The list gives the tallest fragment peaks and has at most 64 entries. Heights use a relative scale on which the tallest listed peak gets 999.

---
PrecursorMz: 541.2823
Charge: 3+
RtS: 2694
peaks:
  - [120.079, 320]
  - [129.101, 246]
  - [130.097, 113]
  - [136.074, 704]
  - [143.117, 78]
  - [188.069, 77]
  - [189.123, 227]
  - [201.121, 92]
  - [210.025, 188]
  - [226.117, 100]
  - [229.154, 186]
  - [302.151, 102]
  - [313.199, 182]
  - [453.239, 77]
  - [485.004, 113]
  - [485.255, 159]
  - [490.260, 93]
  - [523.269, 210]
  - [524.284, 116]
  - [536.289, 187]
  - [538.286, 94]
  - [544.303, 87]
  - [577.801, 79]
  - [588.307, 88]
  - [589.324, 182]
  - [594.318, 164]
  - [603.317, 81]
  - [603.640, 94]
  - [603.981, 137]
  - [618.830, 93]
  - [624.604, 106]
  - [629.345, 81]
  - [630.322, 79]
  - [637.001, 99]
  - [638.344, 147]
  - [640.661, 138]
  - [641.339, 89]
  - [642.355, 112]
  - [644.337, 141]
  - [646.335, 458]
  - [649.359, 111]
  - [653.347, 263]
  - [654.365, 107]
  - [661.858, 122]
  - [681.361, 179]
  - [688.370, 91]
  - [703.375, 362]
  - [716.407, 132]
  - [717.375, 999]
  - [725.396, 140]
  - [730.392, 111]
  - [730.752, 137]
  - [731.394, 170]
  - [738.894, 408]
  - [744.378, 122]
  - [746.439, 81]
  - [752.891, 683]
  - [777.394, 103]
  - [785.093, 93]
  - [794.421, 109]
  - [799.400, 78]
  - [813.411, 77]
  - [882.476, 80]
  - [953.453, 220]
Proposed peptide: GRVPPSSFSRFSQAV
P(correct): 98%
Monoisotopic mass: 1620.8372 Da
Share of listed intensity explained: 36%
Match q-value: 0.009
Source protein: Opiorphin prepropeptide (OPRPN, Q99935)
Location: 68-82
Organism: Homo sapiens
Order not fixed by the main ion series: G1-V3, P4-S7, S9-R10, F11-S12
Fragment ions: y2+ = 189.12 | y7+ = 794.42 | b3+ = 313.20 | b7+ = 681.36 | b10++ = 536.29 | b12++ = 653.35 | b13++ = 717.38 | b14++ = 752.89 | y7-NH3+ = 777.39 | y12-H2O++ = 646.34 | b12-H2O++ = 644.34 | b14-NH3++ = 744.38 | imm F = 120.08

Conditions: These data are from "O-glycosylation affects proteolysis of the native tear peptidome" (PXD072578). Sample source (organism): Homo sapiens. Experimental condition: material: tear fluid; extract: endogenous peptides (10 kDa filtrate). There was no protease digestion in this experiment. Data were collected with HCD fragmentation on Orbitrap Eclipse.